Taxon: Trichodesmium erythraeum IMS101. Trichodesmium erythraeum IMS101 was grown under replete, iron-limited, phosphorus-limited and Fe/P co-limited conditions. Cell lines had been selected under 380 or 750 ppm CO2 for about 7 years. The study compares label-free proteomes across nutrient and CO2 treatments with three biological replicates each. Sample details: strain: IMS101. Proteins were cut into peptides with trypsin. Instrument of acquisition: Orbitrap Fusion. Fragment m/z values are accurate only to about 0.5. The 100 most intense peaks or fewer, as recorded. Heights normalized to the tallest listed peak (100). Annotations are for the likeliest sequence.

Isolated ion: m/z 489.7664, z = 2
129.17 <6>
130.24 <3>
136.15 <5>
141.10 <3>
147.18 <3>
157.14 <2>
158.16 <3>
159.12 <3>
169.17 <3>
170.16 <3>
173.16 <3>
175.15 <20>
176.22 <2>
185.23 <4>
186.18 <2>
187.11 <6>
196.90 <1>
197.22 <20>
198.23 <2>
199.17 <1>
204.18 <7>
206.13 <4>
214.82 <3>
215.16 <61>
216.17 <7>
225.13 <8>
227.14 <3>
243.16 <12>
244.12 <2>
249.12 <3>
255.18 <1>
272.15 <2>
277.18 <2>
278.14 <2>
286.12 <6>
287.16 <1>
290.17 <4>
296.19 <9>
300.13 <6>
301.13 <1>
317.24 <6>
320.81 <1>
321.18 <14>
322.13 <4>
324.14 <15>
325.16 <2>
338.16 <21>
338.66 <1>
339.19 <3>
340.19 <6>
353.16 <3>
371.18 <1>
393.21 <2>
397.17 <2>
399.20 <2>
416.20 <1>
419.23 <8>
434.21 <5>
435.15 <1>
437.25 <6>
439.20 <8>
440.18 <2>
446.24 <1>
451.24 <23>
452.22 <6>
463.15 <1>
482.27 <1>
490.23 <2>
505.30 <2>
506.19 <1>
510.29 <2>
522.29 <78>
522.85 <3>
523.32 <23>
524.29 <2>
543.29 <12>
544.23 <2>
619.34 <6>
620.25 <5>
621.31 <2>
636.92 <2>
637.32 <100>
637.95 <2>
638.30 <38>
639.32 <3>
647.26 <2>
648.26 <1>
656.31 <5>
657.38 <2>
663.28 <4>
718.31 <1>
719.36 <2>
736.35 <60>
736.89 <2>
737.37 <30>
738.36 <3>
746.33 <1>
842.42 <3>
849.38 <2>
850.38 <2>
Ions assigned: 175.15: y1 +R | 338.16: y2 +Y | 451.24: y3 +L | 522.29: y4 +A | 637.32: y5 +D | 736.35: y6 +V | 849.38: y7 +L | 243.16: b2 +EL | 321.18: y2-NH3 | 434.21: y3-NH3 | 505.30: y4-NH3 | 619.34: y5-H2O | 719.36: y6-NH3 | 225.13: b2-H2O | 324.14: b3-H2O | 439.20: b4-H2O | 215.16: a2 | 136.15: imm Y | 435.15: y3-NH3 13C | 440.18: b4-H2O 13C | 452.22: y3 13C
Leading candidate: ELVDALYR (prob. 0.99)
Precursor error: +0.1 ppm | Explained intensity: 57% | Backbone bonds with an ion: 7 of 7 | Protein match: peptidylprolyl isomerase (Tery_3559, Q10YN0) | Neutral mass: 977.518 Da | Residues the ladder does not order: none